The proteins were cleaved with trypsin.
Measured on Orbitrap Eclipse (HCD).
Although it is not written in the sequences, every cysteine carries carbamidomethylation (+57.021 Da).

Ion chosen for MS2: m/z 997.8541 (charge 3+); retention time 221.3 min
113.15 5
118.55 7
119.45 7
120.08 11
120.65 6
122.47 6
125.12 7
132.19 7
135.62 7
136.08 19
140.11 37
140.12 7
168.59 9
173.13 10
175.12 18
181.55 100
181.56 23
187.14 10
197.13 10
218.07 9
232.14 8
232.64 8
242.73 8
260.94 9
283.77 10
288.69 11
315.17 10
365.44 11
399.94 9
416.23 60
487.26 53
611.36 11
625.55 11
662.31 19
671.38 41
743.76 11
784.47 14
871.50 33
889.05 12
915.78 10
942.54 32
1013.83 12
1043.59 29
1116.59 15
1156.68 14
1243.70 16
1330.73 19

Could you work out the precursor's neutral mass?
2990.540 Da, from (m/z − 1.00728) × 3.

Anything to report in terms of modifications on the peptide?
Yes: propionylation on K24.

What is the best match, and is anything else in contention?
LGSAADFLLDISETDLSSLTASIK[Propionyl]APSGR
Conf.: probable, 90%

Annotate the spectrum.
- F immonium, 120.08
- y1+, 175.12
- y2+, 232.14
- y4+, 416.23
- y5+, 487.26
- b7+, 662.31
- y6+, 671.38
- y7+, 784.47
- y8+, 871.50
- y9+, 942.54
- y10+, 1043.59
- b11+, 1116.59
- y11+, 1156.68
- y12+, 1243.70
- y13+, 1330.73